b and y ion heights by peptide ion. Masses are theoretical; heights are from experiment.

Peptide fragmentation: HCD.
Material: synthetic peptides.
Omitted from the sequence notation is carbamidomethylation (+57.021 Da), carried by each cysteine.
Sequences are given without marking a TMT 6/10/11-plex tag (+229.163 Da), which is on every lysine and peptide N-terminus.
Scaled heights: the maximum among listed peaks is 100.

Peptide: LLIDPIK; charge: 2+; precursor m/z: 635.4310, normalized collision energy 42
```
343.254: 79 [b1]
376.276: 63 [y1]
456.338: 53 [b2]
489.360: 6 [y2]
569.422: 15 [b3]
586.413: 100 [y3]
684.449: 51 [b4]
701.440: 11 [y4]
781.502: 2 [b5]
814.524: 4 [y5]
894.586: 1 [b6]
927.608: 4 [y6]
```

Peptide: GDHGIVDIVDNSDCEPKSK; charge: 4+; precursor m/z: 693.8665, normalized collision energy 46
```
270.142: 77 [b3^2]
287.192: 1 [b1]
298.653: 100 [b4^2]
355.195: 20 [b5^2]
376.276: 10 [y1]
402.219: 43 [b2]
404.729: 4 [b6^2]
410.786: 2 [y3^2]
459.313: 24 [y4^2]
462.243: 41 [b7^2]
463.308: 8 [y2]
523.834: 3 [y5^2]
539.278: 13 [b3]
568.319: 4 [b9^2]
596.299: 45 [b4]
603.849: 6 [y6^2]
661.363: 3 [y7^2]
704.879: 3 [y8^2]
709.383: 7 [b5]
761.900: 2 [y9^2]
808.451: 1 [b6]
819.414: 2 [y10^2]
820.566: 1 [y3]
917.618: 8 [y4]
923.478: 9 [b7]
925.490: 1 [y12^2]
```

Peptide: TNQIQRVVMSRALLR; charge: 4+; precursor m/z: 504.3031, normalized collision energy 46
```
175.119: 100 [y1]
288.203: 14 [y2]
331.218: 20 [b1]
358.232: 5 [y6^2]
401.287: 11 [y3]
423.753: 5 [y7^2]
445.261: 37 [b2]
472.324: 23 [y4]
473.287: 11 [y8^2]
485.785: 24 [b6^2]
514.963: 8 [b11^3]
522.821: 10 [y9^2]
535.319: 13 [b7^2]
538.642: 3 [b12^3]
561.998: 5 [y14^3]
573.319: 43 [b3]
576.336: 7 [b13^3]
584.854: 10 [b8^2]
650.374: 6 [b9^2]
686.403: 7 [b4]
693.890: 6 [b10^2]
814.462: 4 [b5]
842.494: 2 [y14^2]
```